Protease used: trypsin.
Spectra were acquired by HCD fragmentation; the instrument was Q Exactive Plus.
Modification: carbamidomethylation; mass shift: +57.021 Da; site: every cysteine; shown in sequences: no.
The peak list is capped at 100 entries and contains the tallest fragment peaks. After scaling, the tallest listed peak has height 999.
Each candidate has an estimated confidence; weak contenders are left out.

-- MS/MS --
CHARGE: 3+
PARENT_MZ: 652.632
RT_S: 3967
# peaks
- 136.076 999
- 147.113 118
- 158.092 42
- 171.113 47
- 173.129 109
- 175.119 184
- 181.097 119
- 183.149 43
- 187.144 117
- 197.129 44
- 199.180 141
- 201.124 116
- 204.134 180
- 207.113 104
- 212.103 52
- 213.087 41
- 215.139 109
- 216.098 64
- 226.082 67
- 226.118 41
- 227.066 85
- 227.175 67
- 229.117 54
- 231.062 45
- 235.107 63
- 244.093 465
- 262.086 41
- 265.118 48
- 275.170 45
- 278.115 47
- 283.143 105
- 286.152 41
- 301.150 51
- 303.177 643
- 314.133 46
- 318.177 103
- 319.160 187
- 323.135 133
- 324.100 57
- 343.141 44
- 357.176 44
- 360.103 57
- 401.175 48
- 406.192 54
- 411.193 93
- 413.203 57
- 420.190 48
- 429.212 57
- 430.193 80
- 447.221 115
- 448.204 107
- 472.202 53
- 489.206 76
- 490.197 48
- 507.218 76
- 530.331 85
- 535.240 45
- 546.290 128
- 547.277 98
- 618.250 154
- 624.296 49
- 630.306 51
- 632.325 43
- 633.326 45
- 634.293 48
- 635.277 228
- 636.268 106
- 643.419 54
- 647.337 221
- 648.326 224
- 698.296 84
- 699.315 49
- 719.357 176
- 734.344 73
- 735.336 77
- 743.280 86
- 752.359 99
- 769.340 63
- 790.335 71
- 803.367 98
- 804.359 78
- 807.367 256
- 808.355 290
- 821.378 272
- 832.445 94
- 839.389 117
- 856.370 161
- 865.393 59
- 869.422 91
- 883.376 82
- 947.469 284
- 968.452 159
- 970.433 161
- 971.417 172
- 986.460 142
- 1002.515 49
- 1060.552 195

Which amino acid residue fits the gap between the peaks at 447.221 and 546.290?
Gap: 99.069 | Match: valine (V) | Residue mass: 99.068

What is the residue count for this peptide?
Length: 17 residues.

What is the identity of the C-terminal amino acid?
Residue: lysine (K).

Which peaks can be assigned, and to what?
147.11 y1 +K; 204.13 y2 +G; 318.18 y3 +N; 447.22 y4 +E; 546.29 y5 +V; 647.34 y6 +T; 807.37 y7 +C; 970.43 y8 +Y; 226.12 b2 +QP; 752.36 b7; 839.39 b8 +S; 986.46 b9 +F; 301.15 y3-NH3; 429.21 y4-H2O; 430.19 y4-NH3; 630.31 y6-NH3; 790.34 y7-NH3; 323.14 b3-NH3; 420.19 b4-NH3; 507.22 b5-NH3; 635.28 b6-H2O; 636.27 b6-NH3; 734.34 b7-H2O; 735.34 b7-NH3; 821.38 b8-H2O; 968.45 b9-H2O; 314.13 int. PSE; 413.20 int. PSEV; 490.20 int. CTVE; 624.30 int. PNPSEV; 136.08 immonium Y

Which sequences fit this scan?
QPNPSEVSFYCTVENGK, confident